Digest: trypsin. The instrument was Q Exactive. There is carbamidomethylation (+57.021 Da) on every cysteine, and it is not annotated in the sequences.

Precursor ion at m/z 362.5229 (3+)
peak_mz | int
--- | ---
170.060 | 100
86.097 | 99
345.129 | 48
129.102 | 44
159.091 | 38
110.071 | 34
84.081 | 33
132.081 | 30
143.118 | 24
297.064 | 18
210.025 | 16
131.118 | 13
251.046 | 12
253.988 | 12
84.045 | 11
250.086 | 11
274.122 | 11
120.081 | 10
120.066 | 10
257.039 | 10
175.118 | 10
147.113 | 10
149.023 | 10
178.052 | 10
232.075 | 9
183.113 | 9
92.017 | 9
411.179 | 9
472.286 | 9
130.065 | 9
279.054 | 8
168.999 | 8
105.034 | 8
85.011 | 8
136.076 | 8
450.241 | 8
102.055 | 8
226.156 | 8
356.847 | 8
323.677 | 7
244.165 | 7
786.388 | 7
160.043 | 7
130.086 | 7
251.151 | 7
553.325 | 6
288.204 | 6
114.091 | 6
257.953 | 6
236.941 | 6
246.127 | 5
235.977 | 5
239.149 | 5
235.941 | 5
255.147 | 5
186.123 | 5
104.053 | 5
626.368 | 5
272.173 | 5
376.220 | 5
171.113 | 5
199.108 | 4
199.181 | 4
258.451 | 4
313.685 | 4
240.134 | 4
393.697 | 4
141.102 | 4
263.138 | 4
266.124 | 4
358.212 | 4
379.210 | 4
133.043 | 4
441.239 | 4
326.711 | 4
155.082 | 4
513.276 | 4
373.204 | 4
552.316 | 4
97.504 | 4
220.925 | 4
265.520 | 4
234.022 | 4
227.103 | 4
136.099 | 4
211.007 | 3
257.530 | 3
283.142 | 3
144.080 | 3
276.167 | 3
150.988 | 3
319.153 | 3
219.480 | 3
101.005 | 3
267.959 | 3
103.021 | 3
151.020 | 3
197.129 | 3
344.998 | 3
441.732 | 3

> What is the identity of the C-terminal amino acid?
The residue is threonine (T).

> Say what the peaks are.
86.097 [imm(L/I)], 159.091 [imm(W)], 110.071 [imm(H)], 84.081 [imm(K-NH3)], 84.045 [imm(Q-NH3)], 120.066 [y1+], 411.179 [int. CLH], 450.241 [y7++], 102.055 [y1-H2O+], 356.847 [prec-NH3+++], 786.388 [y6+], 626.368 [y5+], 272.173 [a2+], 376.220 [y3+], 313.685 [y5++], 393.697 [y6++], 358.212 [y3-H2O+], 379.210 [int. LHQ], 133.043 [imm(C(cam))], 441.239 [y7-H2O++], 513.276 [y4+], 441.732 [y7-NH3++]

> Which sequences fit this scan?
WLCLHQKT
Estimated probability: 99%